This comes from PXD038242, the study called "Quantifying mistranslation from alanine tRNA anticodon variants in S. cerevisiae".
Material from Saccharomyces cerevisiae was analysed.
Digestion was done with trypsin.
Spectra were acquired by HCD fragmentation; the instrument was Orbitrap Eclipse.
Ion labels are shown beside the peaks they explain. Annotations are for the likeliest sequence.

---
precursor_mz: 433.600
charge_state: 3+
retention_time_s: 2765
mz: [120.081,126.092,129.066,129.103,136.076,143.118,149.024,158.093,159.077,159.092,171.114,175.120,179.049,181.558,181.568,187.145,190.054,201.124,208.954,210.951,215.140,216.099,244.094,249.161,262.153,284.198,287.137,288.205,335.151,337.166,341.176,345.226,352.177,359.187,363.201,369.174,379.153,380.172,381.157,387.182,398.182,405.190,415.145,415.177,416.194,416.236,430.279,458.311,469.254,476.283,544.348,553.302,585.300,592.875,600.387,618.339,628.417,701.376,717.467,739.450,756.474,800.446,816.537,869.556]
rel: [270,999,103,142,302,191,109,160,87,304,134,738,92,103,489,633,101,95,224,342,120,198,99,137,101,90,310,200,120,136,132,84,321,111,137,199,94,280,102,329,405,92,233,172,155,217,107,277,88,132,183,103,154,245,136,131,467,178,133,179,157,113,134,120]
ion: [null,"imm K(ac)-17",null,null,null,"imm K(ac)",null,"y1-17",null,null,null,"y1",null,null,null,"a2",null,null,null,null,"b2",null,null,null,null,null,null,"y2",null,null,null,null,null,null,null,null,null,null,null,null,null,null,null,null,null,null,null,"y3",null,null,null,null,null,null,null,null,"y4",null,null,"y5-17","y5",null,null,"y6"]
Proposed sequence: TITNLQK[+42.0106]K[+42.0106]IR [90%]
Mods: acetylation on K7 and acetylation on K8; Chemical formula: C57H103N17O17; Bonds covered: 7 of 9; Taxon: Saccharomyces cerevisiae; Neutral mass: 1297.778 Da; Residues the ladder does not order: T1-I2, T3-N4